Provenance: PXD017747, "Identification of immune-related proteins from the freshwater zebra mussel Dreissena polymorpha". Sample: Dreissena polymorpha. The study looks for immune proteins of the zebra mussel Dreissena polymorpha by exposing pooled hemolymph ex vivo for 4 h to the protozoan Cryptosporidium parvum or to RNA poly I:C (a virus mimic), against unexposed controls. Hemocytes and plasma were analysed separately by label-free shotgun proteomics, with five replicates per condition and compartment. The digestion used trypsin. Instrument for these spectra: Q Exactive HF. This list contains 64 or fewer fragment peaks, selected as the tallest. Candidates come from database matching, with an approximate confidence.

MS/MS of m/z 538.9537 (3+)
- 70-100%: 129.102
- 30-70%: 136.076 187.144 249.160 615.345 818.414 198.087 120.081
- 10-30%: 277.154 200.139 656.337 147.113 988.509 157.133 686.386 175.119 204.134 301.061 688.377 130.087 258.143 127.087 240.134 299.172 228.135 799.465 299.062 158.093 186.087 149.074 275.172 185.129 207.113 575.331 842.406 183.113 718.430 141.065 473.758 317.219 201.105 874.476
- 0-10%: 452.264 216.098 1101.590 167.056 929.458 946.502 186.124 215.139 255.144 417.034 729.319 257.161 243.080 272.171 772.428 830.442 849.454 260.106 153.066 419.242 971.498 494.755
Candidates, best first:
1. GSALNALNGENEKLGK [90%]
Monoisotopic mass: 1613.8373 Da
Precursor mass error: +1.2 ppm
Matched intensity: 23%
Protein match: Elongation factor Tu (DPMN_118685, A0A9D4GGW5)
Location: 217-232
Protein's organism: Dreissena polymorpha
Order not fixed by the main ion series: G1-A3, L4-A6, N8-K13
Marked peaks: 147.113 [y1] | 204.134 [y2] | 317.219 [y3] | 988.509 [y9] | 494.755 [y9++] | 1101.590 [y10] | 216.098 [b3] | 129.102 [y1-H2O] | 130.087 [y1-NH3] | 186.124 [y2-H2O] | 198.087 [b3-H2O]